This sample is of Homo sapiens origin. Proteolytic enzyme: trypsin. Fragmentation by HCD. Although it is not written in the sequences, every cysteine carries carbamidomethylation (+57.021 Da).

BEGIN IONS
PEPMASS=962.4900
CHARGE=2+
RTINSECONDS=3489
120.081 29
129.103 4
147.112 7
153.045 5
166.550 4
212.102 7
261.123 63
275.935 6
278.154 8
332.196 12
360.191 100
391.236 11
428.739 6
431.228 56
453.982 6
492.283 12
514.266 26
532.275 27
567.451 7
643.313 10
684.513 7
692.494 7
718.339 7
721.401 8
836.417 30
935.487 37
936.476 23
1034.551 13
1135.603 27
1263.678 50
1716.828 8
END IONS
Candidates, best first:
  (carb)-AFVATQGATVVDQTTLMK, 90%
Modified residues: carbamylation on the N-terminus | Precursor mass error: -6.1 ppm | Precursor neutral mass: 1922.965 Da | Residues whose order the peaks leave open: A1-Q6, Q13-T14
Fragment assignments: 147.11 [y1]; 278.15 [y2]; 391.24 [y3]; 492.28 [y4]; 721.40 [y6]; 836.42 [y7]; 935.49 [y8]; 1034.55 [y9]; 1135.60 [y10]; 1263.68 [y12]; 718.34 [b7]; 129.10 [y1-H2O]; 261.12 [y2-NH3]; 643.31 [b6-H2O]; 120.08 [imm F]